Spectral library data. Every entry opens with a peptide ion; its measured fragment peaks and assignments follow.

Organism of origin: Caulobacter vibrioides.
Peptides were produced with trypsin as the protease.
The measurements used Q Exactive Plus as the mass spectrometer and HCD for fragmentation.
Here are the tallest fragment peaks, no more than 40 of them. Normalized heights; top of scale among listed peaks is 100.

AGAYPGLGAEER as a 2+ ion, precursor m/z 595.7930
84.081 / 12%; 86.097 / 10% <immonium L/I>;
91.058 / 5%; 110.072 / 12%;
129.066 / 13% <b2>; 129.102 / 14%;
136.076 / 95% <immonium Y>; 138.055 / 29%;
155.081 / 32% <internal PG>; 171.113 / 4% <internal GL>;
175.119 / 15% <y1>; 196.060 / 4%;
200.103 / 40% <b3>; 207.112 / 4%;
218.150 / 4%; 219.079 / 4%;
235.119 / 5%; 237.090 / 4%;
239.094 / 4%; 259.074 / 21%;
268.165 / 4% <internal PGL>; 277.085 / 12%;
285.010 / 5%; 287.007 / 5%;
299.062 / 10%; 301.059 / 4%;
304.160 / 10% <y2>; 335.170 / 16%;
355.069 / 14%; 357.068 / 23%;
358.066 / 5%; 358.142 / 14%;
376.155 / 4%; 414.270 / 14%;
414.714 / 41% <y8^2+>; 561.263 / 13% <y5>;
674.346 / 4% <y6>; 731.375 / 21% <y7>;
828.420 / 100% <y8>; 972.483 / 4%
ID confidence: confident, 99%

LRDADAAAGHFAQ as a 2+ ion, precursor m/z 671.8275
101.071 / 3% <immonium Q>; 110.072 / 100% <immonium H>;
120.081 / 15% <immonium F>; 130.050 / 6% <y1-NH3>;
147.076 / 28% <y1>; 167.093 / 9% <internal GH-CO>;
195.087 / 4% <internal GH>; 201.087 / 3% <y2-NH3>;
218.113 / 10% <y2>; 219.113 / 4% <internal FA>;
253.165 / 6% <b2-NH3>; 257.139 / 3% <internal HF-CO>;
270.192 / 3% <b2>; 272.171 / 16%;
285.134 / 6% <internal HF>; 297.156 / 3%;
342.158 / 5% <internal GHF>; 365.182 / 6% <y3>;
413.193 / 4% <internal AGHF>; 475.743 / 72%;
484.232 / 3% <y4-H2O>; 489.741 / 99% <b10^2+>;
502.241 / 5% <y4>; 549.278 / 28%;
554.267 / 5%; 559.265 / 2% <y5>;
563.275 / 42% <b11^2+>; 571.283 / 15% <b5>;
584.795 / 3%; 598.793 / 28% <b12^2+>;
607.797 / 3%; 642.319 / 3% <b6>;
662.823 / 7% <p-H2O^2+>; 713.357 / 8% <b7>;
756.395 / 3% <a8>; 784.392 / 14% <b8>;
813.422 / 3% <a9>; 841.414 / 75% <b9>;
950.480 / 7% <a10>; 978.473 / 19% <b10>
ID confidence: confident, 99%

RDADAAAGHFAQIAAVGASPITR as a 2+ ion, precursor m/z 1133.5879
157.109 / 3% <y1-H2O>; 175.119 / 24% <y1>;
227.982 / 6%; 272.134 / 21% <b2>;
441.175 / 3% <b4-NH3>; 458.199 / 100% <b4>;
469.278 / 3% <y4-NH3>; 486.306 / 8% <y4>;
529.236 / 3% <b5>; 553.078 / 6%;
662.821 / 3% <b13^2+>; 671.315 / 2% <b7>;
698.346 / 3% <b14^2+>; 701.398 / 3% <y7>;
733.856 / 3% <b15^2+>; 861.492 / 3%;
942.530 / 3% <y10>; 1104.589 / 3%;
1112.078 / 9%; 1116.057 / 3%;
1116.576 / 7%; 1118.585 / 8%;
1124.583 / 32% <p-H2O^2+>; 1125.079 / 80% <p-NH3^2+>;
1254.723 / 3% <y13>; 1324.656 / 6% <b13>;
1396.688 / 3%; 1402.785 / 3%;
1538.833 / 3% <y15>; 1565.802 / 4% <b16>;
1666.885 / 3% <y17>; 1698.879 / 4%;
1699.850 / 3%; 1738.929 / 4%;
1780.851 / 3% <b19>; 1808.977 / 57% <y19>;
1906.961 / 3% <y20-NH3>; 1995.045 / 10% <y21>;
2075.003 / 3% <b22-NH3>; 2093.065 / 6% <y22-NH3>
ID confidence: confident, 99%

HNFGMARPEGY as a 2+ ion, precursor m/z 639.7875
93.045 / 1%; 97.292 / 1%;
110.072 / 100% <immonium H>; 120.081 / 1% <immonium F>;
129.102 / 2%; 136.076 / 1% <immonium Y>;
138.066 / 5%; 155.093 / 1%;
175.119 / 1%; 207.087 / 12%;
224.114 / 4% <a2>; 227.102 / 2% <internal PE>;
234.100 / 1% <b2-H2O>; 234.123 / 3%;
235.083 / 9% <b2-NH3>; 252.109 / 29% <b2>;
319.141 / 1% <internal NFG>; 381.167 / 8% <b3-H2O>;
399.179 / 5% <b3>; 465.196 / 5% <y4>;
563.274 / 1%; 569.229 / 3% <b5-H2O>;
617.252 / 3%; 622.266 / 3%;
631.277 / 6% <p-NH3^2+>; 677.315 / 3%;
692.332 / 4% <y6>; 823.374 / 3% <y7>;
880.396 / 14% <y8>; 1027.466 / 26% <y9>;
1124.476 / 3% <y10-NH3>; 1141.510 / 27% <y10>;
1152.477 / 7%
ID confidence: confident, 99%